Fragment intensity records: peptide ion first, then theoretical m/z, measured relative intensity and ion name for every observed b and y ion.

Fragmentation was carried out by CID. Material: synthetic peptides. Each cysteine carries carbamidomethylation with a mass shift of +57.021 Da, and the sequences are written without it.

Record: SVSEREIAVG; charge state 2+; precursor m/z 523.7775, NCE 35
175.108, 6 y2+
187.108, 2 b2+
246.145, 5 y3+
274.140, 1 b3+
280.145, 1 b5++
344.667, 1 b6++
359.229, 1 y4+
387.211, 1 y7++
401.209, 1 b7++
403.182, 1 b4+
430.727, 5 y8++
436.727, 16 b8++
480.261, 1 y9++
486.261, 100 b9++
488.271, 1 y5+
559.283, 1 b5+
644.373, 1 y6+
688.326, 1 b6+
773.415, 1 y7+
801.410, 16 b7+
860.447, 11 y8+
872.447, 34 b8+
971.516, 1 b9+

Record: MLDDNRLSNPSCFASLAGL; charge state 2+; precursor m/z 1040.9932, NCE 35
360.159, 1 b3+
373.245, 3 y4+
460.277, 5 y5+
475.186, 3 b4+
530.248, 1 b9++
531.314, 3 y6+
589.229, 2 b5+
622.290, 1 b11++
678.382, 5 y7+
702.306, 3 b12++
745.330, 15 b6+
775.840, 3 b13++
811.359, 10 b14++
838.413, 7 y8+
854.875, 15 b15++
858.414, 22 b7+
861.417, 2 y16++
911.417, 42 b16++
925.445, 3 y9+
945.446, 31 b8+
946.935, 100 b17++
975.446, 35 b18++
975.473, 35 y18++
1022.498, 89 y10+
1059.489, 100 b9+
1136.541, 12 y11+
1156.542, 5 b10+
1223.573, 6 y12+
1243.574, 11 b11+
1336.657, 3 y13+
1403.604, 14 b12+
1492.758, 2 y14+
1550.673, 11 b13+
1606.801, 3 y15+
1621.710, 21 b14+
1708.742, 8 b15+
1721.828, 1 y16+
1821.826, 1 b16+
1836.854, 1 y17+
1892.863, 1 b17+

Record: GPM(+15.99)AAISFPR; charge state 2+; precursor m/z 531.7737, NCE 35
155.081, 1 b2+
175.119, 4 y1+
272.172, 36 y2+
302.117, 8 b3+
310.182, 1 y5++
373.154, 24 b4+
381.219, 4 y7++
419.240, 58 y3+
444.191, 63 b5+
454.737, 18 y8++
503.263, 14 y9++
506.272, 97 y4+
557.275, 61 b6+
619.356, 100 y5+
644.307, 40 b7+
690.393, 49 y6+
761.430, 47 y7+
791.376, 16 b8+
888.428, 3 b9+
908.466, 12 y8+
1005.519, 1 y9+

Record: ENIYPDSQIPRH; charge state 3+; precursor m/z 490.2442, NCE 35
156.077, 1 y1+
156.593, 1 y2++
205.119, 1 y3++
244.093, 2 b2+
261.661, 1 y4++
312.178, 2 y2+
325.690, 1 y5++
357.177, 1 b3+
369.206, 2 y6++
409.231, 5 y3+
426.720, 2 y7++
475.246, 100 y8++
520.240, 1 b4+
522.315, 1 y4+
556.778, 29 y9++
613.320, 9 y10++
617.293, 1 b5+
650.373, 1 y5+
657.328, 1 b11++
670.341, 1 y11++
732.320, 1 b6+
737.405, 1 y6+
819.352, 1 b7+
947.411, 1 b8+
1060.495, 1 b9+

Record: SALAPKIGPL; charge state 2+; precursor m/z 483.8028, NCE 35
159.076, 3 b2+
229.155, 1 y2+
272.160, 29 b3+
286.176, 2 y3+
312.708, 8 y6++
341.218, 1 b7++
343.198, 53 b4+
348.226, 1 y7++
399.260, 1 y4+
404.768, 31 y8++
418.255, 1 b9++
440.250, 1 b5+
440.287, 1 y9++
527.355, 1 y5+
568.345, 1 b6+
624.408, 100 y6+
681.429, 2 b7+
695.445, 28 y7+
738.451, 1 b8+
808.529, 10 y8+
835.504, 1 b9+

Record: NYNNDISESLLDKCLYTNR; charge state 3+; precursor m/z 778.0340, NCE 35
277.140, 1 y4++
278.114, 6 b2+
289.162, 1 y2+
390.210, 1 y3+
392.156, 1 b3+
413.697, 1 y6++
477.745, 2 y7++
506.199, 1 b4+
535.258, 2 y8++
553.273, 4 y4+
591.800, 2 y9++
621.226, 2 b5+
648.342, 2 y10++
666.357, 2 y5+
691.858, 4 y11++
734.310, 5 b6+
756.380, 4 y12++
799.896, 20 y13++
821.342, 1 b7+
826.388, 2 y6+
833.872, 1 b14++
856.438, 13 y14++
890.415, 1 b15++
913.951, 12 y15++
950.385, 1 b8+
954.483, 2 y7+
970.973, 27 y16++
971.946, 14 b16++
1022.470, 1 b17++
1027.994, 100 y17++
1037.417, 1 b9+
1069.510, 1 y8+
1079.491, 1 b18++
1109.526, 2 y18++
1150.501, 1 b10+
1182.594, 1 y9+
1263.585, 1 b11+
1295.678, 1 y10+
1378.612, 1 b12+
1382.710, 1 y11+
1506.707, 1 b13+
1511.752, 1 y12+
1598.784, 1 y13+

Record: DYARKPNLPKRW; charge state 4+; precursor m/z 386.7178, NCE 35
163.769, 1 y3+++
181.103, 1 y2++
196.120, 1 y4+++
205.097, 1 y1+
212.115, 1 b5+++
233.815, 1 y5+++
244.466, 1 b6+++
245.150, 1 y3++
279.098, 2 b2+
282.480, 1 b7+++
293.677, 3 y4++
304.180, 6 y7+++
317.669, 1 b5++
346.878, 1 y8+++
350.135, 1 b3+
350.219, 1 y5++
352.526, 1 b9+++
366.195, 1 b6++
395.224, 1 b10+++
398.912, 4 y9+++
407.240, 1 y6++
422.591, 100 y10+++
423.217, 100 b7++
455.767, 14 y7++
476.946, 22 y11+++
479.759, 1 b8++
489.293, 3 y3+
506.236, 1 b4+
519.814, 2 y8++
528.285, 1 b9++
586.346, 6 y4+
592.333, 1 b10++
633.383, 1 y10++
634.331, 1 b5+
699.430, 1 y5+
714.915, 1 y11++
813.473, 1 y6+
845.426, 1 b7+
910.526, 1 y7+
958.510, 1 b8+

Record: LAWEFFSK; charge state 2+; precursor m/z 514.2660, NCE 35
147.113, 1 y1+
185.128, 20 b2+
234.145, 3 y2+
329.166, 1 y5++
371.208, 5 b3+
381.213, 4 y3+
422.205, 54 y6++
457.724, 3 y7++
500.250, 6 b4+
528.282, 13 y4+
647.319, 2 b5+
657.324, 21 y5+
794.387, 4 b6+
843.404, 100 y6+
881.419, 2 b7+
914.441, 12 y7+

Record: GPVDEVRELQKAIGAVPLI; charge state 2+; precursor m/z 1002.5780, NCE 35
342.239, 13 y3+
369.177, 1 b4+
441.295, 6 y9++
441.307, 6 y4+
498.219, 2 b5+
498.261, 2 b9++
505.324, 1 y10++
512.344, 1 y5+
562.291, 1 b10++
569.366, 2 y6+
597.288, 3 b6+
626.338, 4 b11++
626.387, 4 y12++
661.857, 8 b12++
682.450, 5 y7+
704.438, 2 y13++
718.399, 12 b13++
746.910, 6 b14++
753.389, 16 b7+
753.487, 16 y8+
782.428, 11 b15++
818.493, 31 y15++
831.962, 100 b16++
876.007, 3 y16++
880.489, 9 b17++
881.582, 6 y9+
882.432, 11 b8+
925.541, 2 y17++
937.031, 29 b18++
974.067, 3 y18++
995.516, 4 b9+
1009.640, 1 y10+
1122.724, 2 y11+
1123.574, 63 b10+
1251.669, 23 b11+
1251.767, 23 y12+
1322.706, 11 b12+
1407.868, 2 y13+
1435.790, 26 b13+
1492.812, 3 b14+
1506.937, 1 y14+
1563.849, 10 b15+
1635.979, 1 y15+
1662.917, 31 b16+
1751.006, 1 y16+